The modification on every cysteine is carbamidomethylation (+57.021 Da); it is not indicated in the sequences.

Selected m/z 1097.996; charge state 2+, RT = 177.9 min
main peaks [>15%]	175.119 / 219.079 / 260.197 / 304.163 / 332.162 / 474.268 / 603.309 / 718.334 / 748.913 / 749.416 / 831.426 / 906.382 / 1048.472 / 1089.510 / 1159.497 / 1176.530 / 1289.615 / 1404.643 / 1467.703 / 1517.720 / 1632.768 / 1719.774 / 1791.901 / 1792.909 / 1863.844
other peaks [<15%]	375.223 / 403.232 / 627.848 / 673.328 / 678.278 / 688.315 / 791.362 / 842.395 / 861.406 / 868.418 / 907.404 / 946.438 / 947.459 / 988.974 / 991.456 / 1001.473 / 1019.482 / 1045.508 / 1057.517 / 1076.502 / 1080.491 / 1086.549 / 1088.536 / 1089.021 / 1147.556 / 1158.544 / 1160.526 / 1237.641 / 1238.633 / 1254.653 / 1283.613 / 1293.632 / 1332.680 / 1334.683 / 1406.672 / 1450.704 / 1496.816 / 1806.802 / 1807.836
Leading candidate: M(ox)ALGSSDLDIQGCIDEAVER - 99%
Molecular formula: C88H147N25O36S2
Backbone bonds with an ion: 18 of 19
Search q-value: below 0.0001
Annotation:
m/z 175.12: y1
m/z 219.08: b2
m/z 304.16: y2
m/z 332.16: b3
m/z 403.23: y3
m/z 474.27: y4
m/z 603.31: y5
m/z 678.28: b7
m/z 718.33: y6
m/z 791.36: b8
m/z 831.43: y7
m/z 842.40: b9-CH4SO
m/z 906.38: b9
m/z 988.97: y18²⁺
m/z 991.46: y8
m/z 1001.47: b10-H2O
m/z 1019.48: b10
m/z 1048.47: y9
m/z 1089.51: precursor-NH3²⁺
m/z 1158.54: y10-H2O
m/z 1159.50: y10-NH3
m/z 1176.53: y10
m/z 1289.62: y11
m/z 1404.64: y12
m/z 1517.72: y13
m/z 1632.77: y14
m/z 1719.77: y15
m/z 1806.80: y16
m/z 1863.84: y17

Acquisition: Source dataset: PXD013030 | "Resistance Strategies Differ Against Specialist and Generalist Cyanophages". Recorded for this sample: organism: Synechococcus; treatment: cyanophage infection. Cleavage enzyme: trypsin. Spectra were acquired by HCD fragmentation; the instrument was Q Exactive.